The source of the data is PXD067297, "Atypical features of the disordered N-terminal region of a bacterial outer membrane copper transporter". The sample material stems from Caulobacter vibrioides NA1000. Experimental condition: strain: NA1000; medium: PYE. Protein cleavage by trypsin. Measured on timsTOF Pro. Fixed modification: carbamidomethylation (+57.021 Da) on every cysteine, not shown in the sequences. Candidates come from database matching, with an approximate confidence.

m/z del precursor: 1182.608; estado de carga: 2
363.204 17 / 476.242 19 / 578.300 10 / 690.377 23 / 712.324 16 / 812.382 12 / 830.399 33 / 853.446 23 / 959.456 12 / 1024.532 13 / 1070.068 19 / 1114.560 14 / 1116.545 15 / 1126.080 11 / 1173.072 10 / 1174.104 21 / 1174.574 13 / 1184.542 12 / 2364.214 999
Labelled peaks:
476.242: y4
690.377: y6 +LT
853.446: y7 +Y
830.399: b9
1114.560: b13
712.324: b8-NH3
812.382: b9-H2O
1174.104: parent-NH3++
2364.214: parent
Potential peptides:
  NNTGTGALTGAGVGAVLGYLTNTNK (confidence 0.60)
Observed mass: 2363.201 Da